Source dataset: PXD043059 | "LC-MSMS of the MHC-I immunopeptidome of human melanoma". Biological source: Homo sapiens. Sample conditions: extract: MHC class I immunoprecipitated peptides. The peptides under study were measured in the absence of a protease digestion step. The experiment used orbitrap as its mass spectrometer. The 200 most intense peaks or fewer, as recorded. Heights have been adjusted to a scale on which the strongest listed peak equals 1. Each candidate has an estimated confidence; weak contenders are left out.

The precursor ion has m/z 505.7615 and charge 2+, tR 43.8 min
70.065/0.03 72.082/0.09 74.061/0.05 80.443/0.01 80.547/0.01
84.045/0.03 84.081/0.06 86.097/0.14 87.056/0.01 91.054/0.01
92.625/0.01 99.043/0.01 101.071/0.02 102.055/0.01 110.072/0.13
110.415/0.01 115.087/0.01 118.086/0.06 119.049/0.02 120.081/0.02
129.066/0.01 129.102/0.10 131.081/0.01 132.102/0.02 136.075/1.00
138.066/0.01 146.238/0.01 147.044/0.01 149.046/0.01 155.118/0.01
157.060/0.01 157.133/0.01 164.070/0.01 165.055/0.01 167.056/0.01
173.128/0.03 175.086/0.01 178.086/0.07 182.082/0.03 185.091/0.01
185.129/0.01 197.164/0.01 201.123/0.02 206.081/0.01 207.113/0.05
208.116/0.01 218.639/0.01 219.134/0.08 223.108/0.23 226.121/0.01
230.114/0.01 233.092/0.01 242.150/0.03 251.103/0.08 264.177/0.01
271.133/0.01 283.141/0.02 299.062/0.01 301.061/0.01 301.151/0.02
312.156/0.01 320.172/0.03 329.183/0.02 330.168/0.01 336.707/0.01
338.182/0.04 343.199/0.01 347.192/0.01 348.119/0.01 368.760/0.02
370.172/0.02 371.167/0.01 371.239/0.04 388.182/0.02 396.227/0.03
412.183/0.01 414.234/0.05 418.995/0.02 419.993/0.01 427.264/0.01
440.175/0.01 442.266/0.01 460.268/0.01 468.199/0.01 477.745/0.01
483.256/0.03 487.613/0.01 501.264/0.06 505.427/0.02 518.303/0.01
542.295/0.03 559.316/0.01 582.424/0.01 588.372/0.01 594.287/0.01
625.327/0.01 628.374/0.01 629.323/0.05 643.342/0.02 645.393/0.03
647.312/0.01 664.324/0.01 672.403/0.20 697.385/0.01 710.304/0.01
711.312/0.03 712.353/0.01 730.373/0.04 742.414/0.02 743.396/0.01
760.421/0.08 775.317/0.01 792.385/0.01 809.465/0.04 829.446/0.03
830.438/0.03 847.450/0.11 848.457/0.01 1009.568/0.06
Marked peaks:
- 118.086: y1
- 219.134: y2
- 347.192: y3
- 588.372: y5
- 645.393: y6
- 760.421: y7
- 847.450: y8
- 251.103: b2
- 664.324: b6
- 792.385: b7
- 201.123: y2-H2O
- 329.183: y3-H2O
- 330.168: y3-NH3
- 442.266: y4-H2O
- 742.414: y7-H2O
- 743.396: y7-NH3
- 829.446: y8-H2O
- 233.092: b2-H2O
- 348.119: b3-H2O
- 388.182: b7-NH3 2+
- 223.108: a2
- 230.114: int(QT)
- 242.150: int(LQ)
- 301.151: int(DGK)
- 343.199: int(LQT)
- 414.234: int(DGKL)
- 427.264: int(GKLQ)
- 72.082: V immonium
- 74.061: T immonium
- 84.045: Q-NH3 immonium
- 84.081: K-NH3 immonium
- 86.097: L/I immonium
- 101.071: Q immonium
- 136.075: Y immonium
- 848.457: y8 M+1
Proposed peptides:
* YSDGKLQTV | firm
Theoretical neutral mass: 1009.5080 Da | Bond coverage: 7 of 8 | Source protein: DNA damage-binding protein 1 (DDB1, Q16531) | Taxon: Homo sapiens | Measured neutral mass: 1009.508 Da | Stretches of unproven order: K5-L6